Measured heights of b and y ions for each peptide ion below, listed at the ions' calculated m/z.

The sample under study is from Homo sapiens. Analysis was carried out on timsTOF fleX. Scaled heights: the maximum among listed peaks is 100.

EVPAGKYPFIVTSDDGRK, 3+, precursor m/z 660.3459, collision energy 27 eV
229.118	100	b2
439.222	88	y8++
475.262	48	y4
495.764	90	y9++
590.289	57	y5
677.321	72	y6
699.357	9	y12++
778.369	71	y7
875.960	61	y16++
877.437	54	y8

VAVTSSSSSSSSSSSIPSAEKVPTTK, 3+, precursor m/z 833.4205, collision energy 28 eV
270.181	50	b3
371.229	46	b4
458.261	72	b5
529.298	77	y10++
545.293	31	b6
545.329	38	y5
673.424	16	y6
802.467	30	y7
806.389	52	b9
846.936	86	y17++
893.421	19	b10
933.968	69	y19++
977.466	51	b21++
977.484	100	y20++
980.453	37	b11
1021.000	90	y21++
1057.589	40	y10
1064.516	60	y22++
1115.040	68	y23++
1164.574	48	y24++
1257.705	59	y12

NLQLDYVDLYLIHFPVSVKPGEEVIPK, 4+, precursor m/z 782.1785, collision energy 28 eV
228.134	75	b2
356.193	100	b3
469.277	9	b4
584.304	71	b5
831.964	74	y15++
846.436	75	b7
868.477	36	y8
945.048	91	y17++
1026.580	82	y18++
1095.641	20	y10

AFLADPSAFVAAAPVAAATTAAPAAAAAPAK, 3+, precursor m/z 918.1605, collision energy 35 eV
315.203	55	y3
332.197	78	b3
386.240	55	y4
457.277	35	y5
518.261	66	b5
528.314	72	y6
556.309	72	y13++
615.314	43	b6
662.865	45	y16++
702.346	20	b7
760.925	63	y18++
767.441	100	y9
773.383	9	b8
796.444	69	y19++
838.478	55	y10
909.515	59	y11
920.451	41	b9
990.549	61	y23++
1010.563	42	y12
1019.520	60	b10
1090.557	17	b11
1111.611	19	y13
1118.110	36	y26++
1161.594	37	b12
1182.648	46	y14
1232.631	64	b13
1253.685	21	y15
1570.826	20	b17

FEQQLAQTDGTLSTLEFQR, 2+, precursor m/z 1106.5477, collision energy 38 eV
303.178	73	y2
533.235	85	b4
579.289	94	y4
646.320	69	b5
692.373	100	y5
717.357	87	b6
946.463	79	b8
1061.490	23	b9
1094.584	12	y9
1419.675	53	b13

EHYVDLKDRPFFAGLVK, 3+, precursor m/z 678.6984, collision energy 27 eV
517.811	81	y9++
529.241	48	b4
575.324	100	y10++
695.914	53	y12++
757.352	23	b6
802.962	68	y14++
878.513	42	y8
884.493	94	y15++
894.957	73	b15++
953.023	74	y16++